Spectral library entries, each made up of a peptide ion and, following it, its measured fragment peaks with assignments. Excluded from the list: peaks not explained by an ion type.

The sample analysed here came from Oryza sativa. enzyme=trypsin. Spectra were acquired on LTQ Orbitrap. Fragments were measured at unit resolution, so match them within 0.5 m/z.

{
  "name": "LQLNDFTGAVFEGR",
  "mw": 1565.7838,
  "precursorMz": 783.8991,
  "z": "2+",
  "peakList": [[242.12, 14, "b(2)+"], [361.39, 16, "y(3)+"], [508.41, 100, "y(4)+"], [567.14, 8, "b(5)-NH3+"], [607.32, 43, "y(5)+"], [663.61, 26, "y(12)++"], [678.45, 19, "y(6)+"], [731.25, 11, "b(6)+"], [735.47, 57, "y(7)+"], [832.50, 10, "b(7)+"], [836.59, 48, "y(8)+"], [942.57, 9, "b(9)-H2O+"], [983.60, 49, "y(9)+"], [1041.59, 16, "b(10)-H2O+"], [1059.43, 19, "b(10)+"], [1098.69, 13, "y(10)+"], [1212.61, 23, "y(11)+"], [1318.74, 11, "b(12)-NH3+"], [1325.62, 45, "y(12)+"]]
}
Conf.: confident

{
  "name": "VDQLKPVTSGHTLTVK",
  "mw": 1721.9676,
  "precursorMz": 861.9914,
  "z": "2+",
  "peakList": [[343.12, 5, "b(3)+"], [428.21, 5, "a(4)+"], [456.23, 9, "b(4)+"], [457.42, 1, "b(4)+ isotope"], [584.26, 2, "b(5)+"], [634.46, 5, "y(12)++"], [746.29, 21, "y(14)-H2O++ or y(14)-NH3++"], [755.23, 11, "y(7)+ or y(14)++"], [780.00, 12, "b(15)-H2O++"], [842.51, 5, "y(8)+"], [943.46, 7, "y(9)+"], [944.50, 1, "y(9)+ isotope"], [1042.68, 2, "y(10)+"], [1121.53, 12, "y(11)-H2O+"], [1139.54, 100, "y(11)+"], [1140.67, 24, "y(11)+ isotope"], [1267.73, 5, "y(12)+"], [1268.78, 2, "y(12)+ isotope"], [1376.65, 3, "b(13)+"], [1377.74, 1, "b(13)+ isotope"]]
}
Conf.: confident

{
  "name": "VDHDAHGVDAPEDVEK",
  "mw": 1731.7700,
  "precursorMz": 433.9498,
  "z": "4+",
  "peakList": [[276.17, 3, "y(2)+"], [358.93, 18, "y(6)++"], [375.22, 4, "y(3)+"], [415.29, 23, "b(12)+++"], [467.12, 3, "b(4)+"], [473.77, 13, "b(9)++"], [490.34, 20, "y(4)+"], [491.39, 2, "y(4)+ isotope"], [509.18, 100, "b(10)++"], [557.73, 4, "b(11)++"], [601.34, 9, "y(5)-H2O+"], [619.28, 7, "y(5)+"], [679.81, 6, "b(13)++"]]
}
Conf.: confident

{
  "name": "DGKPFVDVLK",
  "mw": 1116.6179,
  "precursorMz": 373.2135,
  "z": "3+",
  "peakList": [[129.11, 2, "y(1)-H2O+"], [147.15, 3, "y(1)+"], [237.69, 12, "y(4)++"], [260.12, 12, "y(2)+"], [287.19, 10, "y(5)++"], [313.55, 9, "b(6)-H2O++"], [322.59, 11, "b(6)++"], [359.22, 12, "y(3)+"], [409.35, 8, "y(7)++"], [474.18, 100, "y(4)+"], [475.20, 12, "y(4)+ isotope"], [502.04, 9, "y(9)++"], [527.17, 15, "b(5)-H2O+"], [528.26, 3, "b(5)-H2O+ isotope"], [545.19, 39, "b(5)+"], [546.25, 7, "b(5)+ isotope"], [573.27, 7, "y(5)+"], [574.43, 1, "y(5)+ isotope"], [644.31, 7, "b(6)+"], [759.20, 4, "b(7)+"], [817.31, 4, "y(7)+"], [858.41, 2, "b(8)+"]]
}
Conf.: confident

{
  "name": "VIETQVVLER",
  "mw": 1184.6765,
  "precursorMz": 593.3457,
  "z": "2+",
  "peakList": [[304.34, 35, "y(2)+"], [417.28, 33, "y(3)+"], [516.43, 26, "y(4)+"], [584.08, 100, "prec-H2O++"], [615.45, 27, "y(5)+"], [670.30, 8, "b(6)+"], [743.57, 14, "y(6)+"], [769.51, 39, "b(7)+"], [827.64, 14, "y(7)-NH3+"], [844.92, 32, "y(7)+"], [882.77, 24, "b(8)+"], [973.38, 44, "y(8)+"]]
}
Conf.: confident

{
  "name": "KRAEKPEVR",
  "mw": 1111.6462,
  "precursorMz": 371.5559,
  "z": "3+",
  "peakList": [[175.21, 4, "y(1)+"], [250.83, 100, "y(4)++"], [274.26, 35, "y(2)+"], [285.15, 2, "b(2)+"], [307.41, 35, "b(5)++"], [314.66, 4, "y(5)++"], [403.23, 19, "y(3)+"], [404.35, 3, "y(3)+ isotope"], [420.46, 22, "b(7)++"], [467.31, 3, "b(4)-H2O+"], [485.28, 16, "b(4)+"], [486.43, 4, "b(4)+ isotope"], [500.32, 67, "y(4)+"], [501.31, 12, "y(4)+ isotope"], [613.47, 24, "b(5)+"], [614.47, 6, "b(5)+ isotope"]]
}
Conf.: confident